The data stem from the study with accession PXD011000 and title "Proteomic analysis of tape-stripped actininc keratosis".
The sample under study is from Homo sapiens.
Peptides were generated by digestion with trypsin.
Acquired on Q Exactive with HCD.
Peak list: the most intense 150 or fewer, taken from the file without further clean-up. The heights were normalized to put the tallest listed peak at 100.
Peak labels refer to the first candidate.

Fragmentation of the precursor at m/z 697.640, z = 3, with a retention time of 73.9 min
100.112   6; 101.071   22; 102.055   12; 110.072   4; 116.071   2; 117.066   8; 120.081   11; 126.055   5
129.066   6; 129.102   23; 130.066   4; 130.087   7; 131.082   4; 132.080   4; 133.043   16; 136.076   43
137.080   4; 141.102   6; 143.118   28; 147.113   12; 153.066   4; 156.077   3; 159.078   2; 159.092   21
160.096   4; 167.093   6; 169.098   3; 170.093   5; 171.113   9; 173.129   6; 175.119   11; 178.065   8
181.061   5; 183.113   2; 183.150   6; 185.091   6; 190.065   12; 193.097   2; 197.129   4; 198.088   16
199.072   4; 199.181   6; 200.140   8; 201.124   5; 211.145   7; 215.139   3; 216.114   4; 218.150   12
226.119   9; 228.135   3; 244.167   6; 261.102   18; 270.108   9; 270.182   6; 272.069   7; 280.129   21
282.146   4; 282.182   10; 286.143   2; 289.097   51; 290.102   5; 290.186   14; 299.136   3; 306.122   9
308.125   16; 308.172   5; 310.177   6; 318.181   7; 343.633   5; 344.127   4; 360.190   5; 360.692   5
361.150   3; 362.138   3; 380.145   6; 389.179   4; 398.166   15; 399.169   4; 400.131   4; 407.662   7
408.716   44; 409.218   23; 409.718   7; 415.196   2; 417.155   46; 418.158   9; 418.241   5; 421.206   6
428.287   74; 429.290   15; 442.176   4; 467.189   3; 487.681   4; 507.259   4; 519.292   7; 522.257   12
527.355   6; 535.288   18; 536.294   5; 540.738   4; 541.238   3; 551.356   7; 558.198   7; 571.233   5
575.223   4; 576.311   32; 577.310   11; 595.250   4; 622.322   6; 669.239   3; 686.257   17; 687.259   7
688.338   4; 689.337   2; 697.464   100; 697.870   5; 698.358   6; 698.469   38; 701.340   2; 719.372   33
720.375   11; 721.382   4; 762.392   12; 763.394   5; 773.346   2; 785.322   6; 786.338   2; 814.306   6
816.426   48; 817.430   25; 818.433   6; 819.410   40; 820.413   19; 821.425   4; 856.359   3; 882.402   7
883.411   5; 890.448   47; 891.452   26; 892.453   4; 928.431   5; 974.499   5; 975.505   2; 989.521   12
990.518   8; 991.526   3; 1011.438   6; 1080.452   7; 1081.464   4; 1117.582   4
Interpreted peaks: 175.119 y1, 418.241 y4, 519.292 y5, 576.311 y6, 762.392 y7, 819.410 y8, 890.448 y9, 989.521 y10, 1117.582 y11, 289.097 b2, 417.155 b3, 571.233 b5, 686.257 b6, 928.431 y18-H2O++, 400.131 b3-NH3, 190.065 a1, 261.102 a2, 228.135 VAG internal, 270.108 PGD internal, 398.166 QPGD internal, 558.198 PGDQC(cam) internal, 101.071 imm(Q), 133.043 imm(C(cam)), 159.092 imm(W), 160.096 imm(W) isotope, 290.102 b2 isotope, 399.169 QPGD internal isotope, 418.158 b3 isotope, 577.310 y6 isotope, 687.259 b6 isotope, 763.394 y7 isotope, 820.413 y8 isotope, 891.452 y9 isotope, 892.453 y9 2nd isotope, 990.518 y10 isotope, 991.526 y10 2nd isotope
Rank 1: (cam)-C(cam)AQPGDQC(cam)QVAGWGTTAAR
Conf.: unlikely, 35%
Not ruled out: none of these (likely, 65%)
Measured neutral mass: 2089.898 Da